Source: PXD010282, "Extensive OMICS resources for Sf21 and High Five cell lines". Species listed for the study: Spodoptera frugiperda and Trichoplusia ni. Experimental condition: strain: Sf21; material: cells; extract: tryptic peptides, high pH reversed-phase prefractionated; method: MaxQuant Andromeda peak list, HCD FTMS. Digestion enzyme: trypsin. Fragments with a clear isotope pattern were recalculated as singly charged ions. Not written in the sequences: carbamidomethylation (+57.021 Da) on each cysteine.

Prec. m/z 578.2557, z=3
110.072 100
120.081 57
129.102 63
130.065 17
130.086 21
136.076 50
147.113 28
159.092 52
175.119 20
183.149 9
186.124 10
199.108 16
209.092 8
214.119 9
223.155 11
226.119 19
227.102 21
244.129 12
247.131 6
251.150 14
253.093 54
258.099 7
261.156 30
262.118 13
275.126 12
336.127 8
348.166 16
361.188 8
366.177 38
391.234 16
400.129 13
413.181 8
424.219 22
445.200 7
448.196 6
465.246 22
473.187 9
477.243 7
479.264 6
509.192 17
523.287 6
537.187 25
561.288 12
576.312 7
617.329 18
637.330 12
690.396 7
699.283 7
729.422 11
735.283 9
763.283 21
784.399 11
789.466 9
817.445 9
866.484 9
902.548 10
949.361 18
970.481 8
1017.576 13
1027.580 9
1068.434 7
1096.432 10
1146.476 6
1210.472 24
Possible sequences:
#1 M(+15.99)DHHPEWFNVYNK: 99%
Formula: C79H105N21O22S | Theoretical neutral mass: 1731.7464 Da | Precursor error: -0.6 ppm | Matched intensity: 71% | Backbone bonds with an ion: 9 of 12 | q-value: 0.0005 | Measured neutral mass: 1731.745 Da
Peak annotations:
147.113,y1
261.156,y2
424.219,y3
523.287,y4
637.330,y5
784.399,y6
970.481,y7
400.129,b3
537.187,b4
763.283,b6
949.361,b7
1096.432,b8
1210.472,b9
129.102,y1-H2O
130.086,y1-NH3
244.129,y2-NH3
473.187,b4-CH4SO
699.283,b6-CH4SO
1146.476,b9-CH4SO
509.192,a4
735.283,a6
1068.434,a8
186.124,internal NV-CO
199.108,internal PE-CO
209.092,internal PE-H2O
214.119,internal NV
227.102,internal PE
247.131,internal HH-CO
253.093,internal DH
262.118,internal FN
275.126,internal HH
361.188,internal FNV
413.181,internal PEW
448.196,internal WFN
110.072,immonium H
120.081,immonium F
136.076,immonium Y
159.092,immonium W